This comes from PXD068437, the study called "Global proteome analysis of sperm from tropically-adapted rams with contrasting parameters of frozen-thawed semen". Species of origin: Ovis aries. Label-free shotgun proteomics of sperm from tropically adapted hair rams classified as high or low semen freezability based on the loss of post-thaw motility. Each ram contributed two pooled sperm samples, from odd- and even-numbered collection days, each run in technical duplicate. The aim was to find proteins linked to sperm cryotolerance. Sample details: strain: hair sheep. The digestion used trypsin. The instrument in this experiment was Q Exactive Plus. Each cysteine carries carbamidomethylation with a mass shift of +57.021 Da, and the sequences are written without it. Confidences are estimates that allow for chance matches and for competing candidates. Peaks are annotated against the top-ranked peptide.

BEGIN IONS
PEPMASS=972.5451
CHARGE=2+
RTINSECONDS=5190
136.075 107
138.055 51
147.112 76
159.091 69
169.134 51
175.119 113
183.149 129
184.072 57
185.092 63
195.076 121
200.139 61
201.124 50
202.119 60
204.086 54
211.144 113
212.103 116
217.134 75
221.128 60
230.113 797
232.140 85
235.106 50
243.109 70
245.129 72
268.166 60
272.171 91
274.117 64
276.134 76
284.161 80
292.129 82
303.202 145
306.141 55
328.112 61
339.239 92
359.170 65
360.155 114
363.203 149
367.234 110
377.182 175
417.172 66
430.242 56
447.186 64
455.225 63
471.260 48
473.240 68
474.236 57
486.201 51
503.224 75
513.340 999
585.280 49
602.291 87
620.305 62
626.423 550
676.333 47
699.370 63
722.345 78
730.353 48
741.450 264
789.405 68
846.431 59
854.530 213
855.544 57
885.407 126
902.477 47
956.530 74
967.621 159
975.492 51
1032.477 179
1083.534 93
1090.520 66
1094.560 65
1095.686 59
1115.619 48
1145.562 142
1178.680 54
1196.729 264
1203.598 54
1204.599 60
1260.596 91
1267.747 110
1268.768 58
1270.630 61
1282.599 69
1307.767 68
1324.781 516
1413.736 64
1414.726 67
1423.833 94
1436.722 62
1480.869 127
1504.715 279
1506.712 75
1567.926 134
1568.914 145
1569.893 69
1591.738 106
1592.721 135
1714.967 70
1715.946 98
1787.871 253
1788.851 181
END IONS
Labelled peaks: y1+ +K (147.112), y3+ +GV (303.202), y5+ +PL (513.340), y6+ +L (626.423), y7+ +D (741.450), y8+ +L (854.530), y9+ +L (967.621), y10+ +Q (1095.686), y11+ +T (1196.729), y12+ +A (1267.747), y13+ +G (1324.781), y14+ +V (1423.833), y15+ +G (1480.869), y16+ +S (1567.926), y17+ +F (1714.967), b2+ +TQ (230.113), b3+ +F (377.182), b6+ +SGV (620.305), y13-NH3+ (1307.767), b2-H2O+ (212.103), b3-H2O+ (359.170), b3-NH3+ (360.155), b4-NH3+ (447.186), b5-H2O+ (503.224), b6-H2O+ (602.291), b8-H2O+ (730.353), b14-H2O+ (1413.736), b14-NH3+ (1414.726), a2+ (202.119), internal-LP-CO (183.149), internal-LP (211.144), internal-FS (235.106), internal-PLG (268.166), internal-FSG-H2O (274.117), internal-QF (276.134), internal-FSG (292.129), internal-PLGV (367.234)
Candidate peptides:
1. TQFSGVGATQLLDLPLGVK - 99%
Mods: none
Theoretical neutral mass: 1943.0728 Da
Precursor error: +1.5 ppm
Matched intensity: 55%
Bond coverage: 15 of 18
Precursor neutral mass: 1943.076 Da
Order not shown by the fragments: T1-Q2, P15-L16, G17-V18